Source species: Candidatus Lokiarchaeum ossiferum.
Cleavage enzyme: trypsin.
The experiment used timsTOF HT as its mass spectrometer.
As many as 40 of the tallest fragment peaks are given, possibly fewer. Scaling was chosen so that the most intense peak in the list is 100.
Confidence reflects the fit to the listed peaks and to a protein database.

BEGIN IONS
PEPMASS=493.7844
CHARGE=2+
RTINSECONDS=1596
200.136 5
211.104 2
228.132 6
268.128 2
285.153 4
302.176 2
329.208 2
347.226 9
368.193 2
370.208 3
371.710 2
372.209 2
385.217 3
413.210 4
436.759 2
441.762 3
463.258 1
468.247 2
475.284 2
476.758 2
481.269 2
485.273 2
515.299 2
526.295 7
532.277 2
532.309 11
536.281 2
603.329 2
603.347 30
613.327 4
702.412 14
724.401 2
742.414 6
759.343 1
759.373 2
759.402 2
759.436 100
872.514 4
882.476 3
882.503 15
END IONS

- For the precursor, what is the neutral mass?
  The m/z less the proton mass (1.00728), all multiplied by 2, is 985.554 Da.

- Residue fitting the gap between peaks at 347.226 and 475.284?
  Difference 128.058, in line with glutamine (Q) (residue mass 128.059).

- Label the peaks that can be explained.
  - y3+ +ISK, 347.226
- y4+ +Q, 475.284
- y5+ +G, 532.309
- y6+ +A, 603.347
- y6++, 302.176
- y7+ +V, 702.412
- y8+ +G, 759.436
- y9+ +I, 872.514
- y9++, 436.759
- b2+ +NI, 228.132
- b3+ +G, 285.153
- y8-NH3+, 742.414
- y8-NH3++, 371.710
- b2-NH3+, 211.104
- b3-NH3+, 268.128
- a2+, 200.136
- precursor-NH3++, 485.273
- internal AGQI, 370.208

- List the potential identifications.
  NIGVAGQISK
Confidence in the match: high
Could also be: nothing close

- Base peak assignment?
  The annotation at m/z 759.436 is y8+, which stands for the last 8 residues (GVAGQISK), charge 1+.

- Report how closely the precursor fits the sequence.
  The theoretical m/z is 493.7851, which gives an error of -1.4 ppm.

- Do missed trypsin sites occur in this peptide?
  None were missed.

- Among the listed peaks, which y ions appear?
  y3, y4, y5, y6, y7, y8 and y9.